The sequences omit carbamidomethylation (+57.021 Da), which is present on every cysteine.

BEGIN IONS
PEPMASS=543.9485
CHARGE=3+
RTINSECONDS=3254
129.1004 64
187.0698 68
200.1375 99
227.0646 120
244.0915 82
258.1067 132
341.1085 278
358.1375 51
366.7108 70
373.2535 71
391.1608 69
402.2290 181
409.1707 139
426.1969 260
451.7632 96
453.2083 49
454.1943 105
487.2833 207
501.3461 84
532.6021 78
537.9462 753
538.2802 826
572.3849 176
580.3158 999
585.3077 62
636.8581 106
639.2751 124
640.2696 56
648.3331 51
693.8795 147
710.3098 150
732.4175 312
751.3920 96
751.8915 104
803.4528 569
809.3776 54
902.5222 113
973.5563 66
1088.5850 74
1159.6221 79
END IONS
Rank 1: QDNIADAVACAKRVV
Assignment confidence: very high, 99%
Not ruled out: none close
Chemical formula: C67H116N22O23S; Theoretical neutral mass: 1628.8304 Da; Share of listed intensity explained: 89%; Bonds covered: 12 of 14; From protein: Lysozyme C (LYZ, P61626); Taxon: Homo sapiens; Neutral mass: 1628.824 Da
Peaks accounted for:
mz,ion
373.25,y3
501.35,y4
572.38,y5
732.42,y6
366.71,y6^2+
803.45,y7
402.23,y7^2+
902.52,y8
451.76,y8^2+
973.56,y9
487.28,y9^2+
1088.59,y10
1159.62,y11
580.32,y11^2+
636.86,y12^2+
693.88,y13^2+
751.39,y14^2+
244.09,b2
358.14,b3
227.06,b2-NH3
341.11,b3-NH3
453.21,b4-H2O
454.19,b4-NH3
639.28,b6-H2O
710.31,b7-H2O
809.38,b8-H2O
537.95,precursor-H2O^3+
538.28,precursor-NH3^3+
187.07,internal-AD
200.14,internal-AK
258.11,internal-ADA
751.89,y14^2+ 13C

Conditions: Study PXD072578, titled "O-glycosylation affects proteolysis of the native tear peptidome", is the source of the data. The sample was obtained from Homo sapiens. Experimental condition: material: tear fluid; extract: endogenous peptides (10 kDa filtrate). The spectra come from peptides that were not subjected to protease digestion. The spectra come from Orbitrap Eclipse, and fragmentation was by HCD.